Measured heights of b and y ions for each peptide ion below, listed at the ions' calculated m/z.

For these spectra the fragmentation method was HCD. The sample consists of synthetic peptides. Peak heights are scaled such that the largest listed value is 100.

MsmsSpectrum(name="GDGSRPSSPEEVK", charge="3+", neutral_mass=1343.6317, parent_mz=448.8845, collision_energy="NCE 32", Mz=np.array([872.436, 775.383, 744.327, 688.351, 644.312, 601.319, 586.799, 558.288, 504.266, 473.210, 375.224, 301.163, 246.181, 173.056, 147.113]), int=np.array([12.82, 3.69, 4.11, 4.16, 5.41, 43.14, 100.00, 11.35, 12.27, 4.65, 7.66, 45.85, 44.56, 38.21, 45.09]), annotation=["y8", "y7", "b8", "y6", "y12^2+", "y5", "y11^2+", "y10^2+", "y4", "b5", "y3", "y5^2+", "y2", "b2", "y1"])

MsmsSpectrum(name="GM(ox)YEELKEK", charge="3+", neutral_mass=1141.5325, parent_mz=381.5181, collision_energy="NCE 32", Mz=np.array([775.420, 646.377, 517.334, 469.745, 404.250, 388.213, 368.127, 323.692, 276.155, 259.171, 205.064, 202.629, 147.113]), int=np.array([42.55, 59.47, 36.40, 24.08, 100.00, 9.82, 3.36, 3.11, 51.17, 65.62, 40.65, 6.35, 80.22]), annotation=["y6", "y5", "y4", "y7^2+", "y3", "y6^2+", "b3", "y5^2+", "y2", "y4^2+", "b2", "y3^2+", "y1"])

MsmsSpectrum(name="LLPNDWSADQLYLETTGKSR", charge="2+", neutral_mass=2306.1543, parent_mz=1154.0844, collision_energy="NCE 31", Mz=np.array([1869.898, 1754.871, 1568.792, 1481.759, 1410.722, 1295.695, 1167.637, 1097.542, 1054.553, 1041.000, 1023.513, 935.453, 891.489, 826.409, 778.405, 649.363, 548.315, 447.267, 262.151, 227.175, 175.119]), int=np.array([7.23, 10.57, 24.82, 12.88, 18.76, 17.25, 13.87, 8.14, 29.81, 100.00, 4.80, 6.30, 20.04, 5.08, 12.67, 13.39, 11.34, 6.76, 6.27, 4.45, 11.46]), annotation=["y16", "y15", "y14", "y13", "y12", "y11", "y10", "y19^2+", "y9", "y18^2+", "b18^2+", "y16^2+", "y8", "b7", "y7", "y6", "y5", "y4", "y2", "b2", "y1"])

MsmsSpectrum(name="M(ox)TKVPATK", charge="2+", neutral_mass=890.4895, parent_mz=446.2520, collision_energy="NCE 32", Mz=np.array([643.414, 515.319, 476.254, 416.250, 249.090, 248.160, 147.113]), int=np.array([25.05, 31.57, 17.69, 40.04, 11.51, 23.97, 100.00]), annotation=["y6", "y5", "b4", "y4", "b2", "y2", "y1"])

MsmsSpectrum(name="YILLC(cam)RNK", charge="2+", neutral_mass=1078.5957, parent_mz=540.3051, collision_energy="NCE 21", Mz=np.array([933.497, 916.540, 819.455, 803.456, 690.372, 577.287, 503.323, 458.773, 417.257, 402.231, 390.239, 345.689, 277.155, 261.156, 147.113]), int=np.array([6.36, 2.70, 2.89, 100.00, 45.75, 36.40, 5.36, 21.58, 3.29, 92.53, 33.28, 2.79, 75.29, 3.74, 5.57]), annotation=["b7", "y7", "b6", "y6", "y5", "y4", "b4", "y7^2+", "y3", "y6^2+", "b3", "y5^2+", "b2", "y2", "y1"])

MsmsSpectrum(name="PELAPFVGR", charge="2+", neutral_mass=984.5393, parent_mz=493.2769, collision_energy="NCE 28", Mz=np.array([888.494, 759.451, 655.345, 646.367, 575.330, 478.277, 411.224, 340.187, 288.169, 227.103, 175.119]), int=np.array([31.37, 78.66, 4.98, 50.05, 100.00, 5.31, 29.05, 43.90, 6.26, 76.22, 8.32]), annotation=["y8", "y7", "b6", "y6", "y5", "y4", "b4", "b3", "y5^2+", "b2", "y1"])

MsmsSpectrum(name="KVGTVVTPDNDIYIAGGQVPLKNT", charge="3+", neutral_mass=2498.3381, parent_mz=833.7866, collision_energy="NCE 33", Mz=np.array([1402.721, 1260.695, 1239.658, 1126.574, 1097.631, 1011.547, 984.547, 964.510, 913.510, 897.504, 856.489, 758.406, 701.864, 685.424, 671.409, 620.333, 584.377, 572.340, 563.791, 485.308, 475.287, 386.240, 362.203, 285.192, 234.108, 228.171, 120.066]), int=np.array([8.55, 6.26, 23.10, 43.46, 9.85, 3.96, 21.08, 2.30, 23.21, 6.49, 5.27, 2.21, 5.42, 36.94, 11.36, 11.43, 23.91, 100.00, 22.71, 10.94, 4.71, 3.04, 33.37, 1.73, 6.70, 2.97, 4.23]), annotation=["b13", "y12", "b12", "b11", "y11", "b10", "y10", "b19^2+", "y9", "b9", "y8", "b14^2+", "b13^2+", "b7", "y6", "b12^2+", "b6", "y5", "b11^2+", "b5", "y4", "b4", "y3", "b3", "y2", "b2", "y1"])

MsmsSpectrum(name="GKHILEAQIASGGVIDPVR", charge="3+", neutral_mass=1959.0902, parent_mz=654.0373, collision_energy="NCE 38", Mz=np.array([1083.616, 970.532, 899.495, 877.489, 812.462, 755.441, 599.351, 486.267, 439.248, 436.267, 375.219, 371.240, 186.124, 175.119]), int=np.array([4.34, 24.52, 38.04, 15.38, 18.58, 5.78, 16.08, 6.01, 6.83, 5.47, 5.09, 100.00, 3.74, 44.80]), annotation=["y11", "y10", "y9", "b8", "y8", "y7", "y5", "y4", "b8^2+", "b4", "b7^2+", "y3", "b2", "y1"])

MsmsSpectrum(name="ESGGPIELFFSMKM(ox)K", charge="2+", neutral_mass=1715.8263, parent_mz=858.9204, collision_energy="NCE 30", Mz=np.array([1386.716, 1289.663, 1176.579, 1047.537, 934.453, 794.399, 787.384, 783.388, 750.883, 722.372, 693.862, 670.304, 640.316, 553.284, 541.262, 422.243, 331.125, 294.148, 217.082, 147.113]), int=np.array([20.21, 7.97, 86.62, 82.91, 100.00, 33.98, 71.48, 10.47, 45.95, 31.27, 78.96, 22.49, 68.60, 28.05, 23.01, 34.18, 7.22, 52.00, 7.40, 42.82]), annotation=["y11", "y10", "y9", "y8", "y7", "y14^2+", "y6", "b8", "y13^2+", "y12^2+", "y11^2+", "b7", "y5", "y4", "b6", "y3", "b4", "y2", "b2", "y1"])

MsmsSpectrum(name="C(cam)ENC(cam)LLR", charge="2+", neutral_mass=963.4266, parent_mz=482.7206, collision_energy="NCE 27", Mz=np.array([804.403, 790.322, 677.238, 675.361, 564.154, 561.318, 404.123, 401.287, 338.184, 290.081, 288.203, 281.163, 175.119]), int=np.array([22.17, 0.63, 2.00, 100.00, 3.73, 26.59, 9.63, 16.71, 2.64, 27.03, 27.83, 0.94, 28.47]), annotation=["y6", "b6", "b5", "y5", "b4", "y4", "b3", "y3", "y5^2+", "b2", "y2", "y4^2+", "y1"])

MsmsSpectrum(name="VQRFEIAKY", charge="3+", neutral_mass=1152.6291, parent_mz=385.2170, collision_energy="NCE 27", Mz=np.array([844.468, 773.430, 770.408, 660.346, 623.340, 531.304, 527.788, 494.297, 486.785, 463.758, 387.219, 384.235, 381.213, 330.677, 310.176, 266.156, 247.652, 228.134, 192.621, 191.110, 182.081]), int=np.array([6.24, 3.29, 1.07, 16.33, 2.31, 2.65, 100.00, 9.91, 0.66, 23.41, 1.16, 4.00, 15.33, 5.07, 25.78, 1.00, 1.45, 3.38, 2.45, 0.19, 15.20]), annotation=["b7", "b6", "y6", "b5", "y5", "b4", "y8^2+", "y4", "b8^2+", "y7^2+", "b6^2+", "b3", "y3", "b5^2+", "y2", "b4^2+", "y4^2+", "b2", "b3^2+", "y3^2+", "y1"])